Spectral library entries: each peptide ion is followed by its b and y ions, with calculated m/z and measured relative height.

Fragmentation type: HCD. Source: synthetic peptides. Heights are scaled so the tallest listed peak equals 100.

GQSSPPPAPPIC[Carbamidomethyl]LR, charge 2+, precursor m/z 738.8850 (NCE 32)
559.31 ... 100 "y10++"; 510.79 ... 87 "y9++"; 1020.57 ... 44 "y9";
755.42 ... 42 "y6"; 923.51 ... 40 "y8"; 1117.62 ... 38 "y10";
186.09 ... 14 "b2"; 462.26 ... 10 "y8++"; 1291.68 ... 5 "y12";
658.37 ... 5 "y5"; 826.46 ... 4 "y7"; 273.12 ... 3 "b3";
1204.65 ... 3 "y11"; 175.12 ... 2 "y1"; 448.23 ... 2 "y3";
722.35 ... 2 "b8"; 457.20 ... 2 "b5"; 360.15 ... 1 "b4";
554.26 ... 1 "b6"; 288.20 ... 1 "y2"; 602.83 ... 1 "y11++";
413.73 ... 1 "y7++"

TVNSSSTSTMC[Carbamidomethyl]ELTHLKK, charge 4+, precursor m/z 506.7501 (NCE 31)
201.12 ... 100 "b2"; 147.11 ... 82 "y1"; 674.34 ... 73 "y11++";
580.30 ... 70 "y9++"; 514.78 ... 67 "y8++"; 630.83 ... 55 "y10++";
1028.56 ... 41 "y8"; 724.87 ... 29 "y12++"; 868.53 ... 28 "y7";
275.21 ... 27 "y2"; 768.38 ... 27 "y13++"; 739.48 ... 26 "y6";
626.40 ... 24 "y5"; 489.23 ... 22 "b5"; 811.90 ... 13 "y14++";
388.29 ... 12 "y3"; 315.17 ... 11 "b3"; 525.35 ... 8 "y4"

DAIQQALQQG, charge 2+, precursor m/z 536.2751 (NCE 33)
187.07 ... 100 "b2"; 627.31 ... 53 "b6"; 204.10 ... 51 "y2";
300.16 ... 30 "b3"; 556.27 ... 19 "b5"; 428.21 ... 18 "b4";
332.16 ... 15 "y3"; 740.39 ... 13 "b7"; 445.24 ... 10 "y4";
516.28 ... 6 "y5"; 772.39 ... 3 "y7"